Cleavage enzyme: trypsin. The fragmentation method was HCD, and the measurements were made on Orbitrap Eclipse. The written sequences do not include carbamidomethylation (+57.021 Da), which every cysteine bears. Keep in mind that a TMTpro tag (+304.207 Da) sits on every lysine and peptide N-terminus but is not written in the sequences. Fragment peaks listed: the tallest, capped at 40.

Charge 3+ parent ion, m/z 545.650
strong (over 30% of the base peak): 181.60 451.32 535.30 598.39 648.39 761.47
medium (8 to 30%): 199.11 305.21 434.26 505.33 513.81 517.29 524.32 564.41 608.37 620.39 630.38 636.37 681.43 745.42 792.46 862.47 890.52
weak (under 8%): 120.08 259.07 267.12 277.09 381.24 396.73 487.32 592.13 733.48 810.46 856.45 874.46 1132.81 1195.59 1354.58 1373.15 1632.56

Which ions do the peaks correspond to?
451.32 y1 +K, 598.39 y2 +F, 745.42 y3 +M(+15.99), 874.46 y4 +E, 434.26 b1 +E, 535.30 b2 +T, 648.39 b3 +L, 761.47 b4 +L, 890.52 b5 +E, 681.43 y3-CH4SO, 810.46 y4-CH4SO, 856.45 y4-H2O, 517.29 b2-H2O, 630.38 b3-H2O, 620.39 a3, 733.48 a4, 524.32 precursor-CH4SO 3+, 259.07 internal EM(+15.99)-H2O, 277.09 internal EM(+15.99), 120.08 imm(F), 305.21 cleaved tag

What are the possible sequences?
ETLLEM(+15.99)FK
Est. probability: 0.99

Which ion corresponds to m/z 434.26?
m/z 434.26, ion b1, the first residue (E), charge 1+.

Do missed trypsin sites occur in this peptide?
No missed sites.

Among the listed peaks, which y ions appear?
y1, y2, y3 and y4.

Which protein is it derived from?
Threonine--tRNA ligase 1, cytoplasmic (Tars1, Q9D0R2), residues 223 to 230.